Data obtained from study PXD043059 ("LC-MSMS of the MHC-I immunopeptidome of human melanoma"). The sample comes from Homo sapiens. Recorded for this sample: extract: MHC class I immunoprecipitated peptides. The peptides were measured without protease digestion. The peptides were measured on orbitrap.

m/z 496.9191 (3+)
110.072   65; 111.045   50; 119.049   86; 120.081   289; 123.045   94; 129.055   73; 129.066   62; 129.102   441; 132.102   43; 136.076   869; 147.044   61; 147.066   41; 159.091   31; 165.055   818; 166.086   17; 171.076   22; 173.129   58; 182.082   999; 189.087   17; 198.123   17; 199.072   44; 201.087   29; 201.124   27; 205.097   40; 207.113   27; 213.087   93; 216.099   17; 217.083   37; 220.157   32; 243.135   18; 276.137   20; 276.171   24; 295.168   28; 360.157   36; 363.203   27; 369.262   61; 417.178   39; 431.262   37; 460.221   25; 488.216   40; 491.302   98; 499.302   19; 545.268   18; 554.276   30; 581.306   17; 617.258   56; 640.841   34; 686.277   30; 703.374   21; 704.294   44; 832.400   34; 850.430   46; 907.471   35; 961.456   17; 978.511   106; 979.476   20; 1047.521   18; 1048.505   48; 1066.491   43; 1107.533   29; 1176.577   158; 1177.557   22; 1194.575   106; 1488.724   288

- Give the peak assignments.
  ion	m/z
y1 +Y	182.082
y2 +I	295.168
b3 +KSF	363.203
b4 +K	491.302
b6 +PD	703.374
b7 +F	850.430
b8 +G	907.471
b9 +A	978.511
b10 +E	1107.533
b10++	554.276
b11 +S	1194.575
b2-H2O	198.123
b10-H2O++	545.268
b11-H2O	1176.577
b11-NH3	1177.557
int. GA	129.066
int. SI-CO	173.129
int. ES-CO	189.087
int. ES-H2O	199.072
int. AE	201.087
int. SI	201.124
int. FG	205.097
int. PD	213.087
int. ES	217.083
int. FGA	276.137
int. FK	276.171
int. PDF	360.157
int. PDFG	417.178
int. PDFGA	488.216
int. PDFGAE	617.258
F immonium	120.081
Y immonium	136.076

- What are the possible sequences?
  KSFKPDFGAESIY
Reliability: very strong

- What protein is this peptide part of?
  Coatomer subunit beta' (COPB2, P35606), residues 422 to 434.

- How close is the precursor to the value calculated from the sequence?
  The error is +3.9 ppm, given a calculated m/z of 496.9172.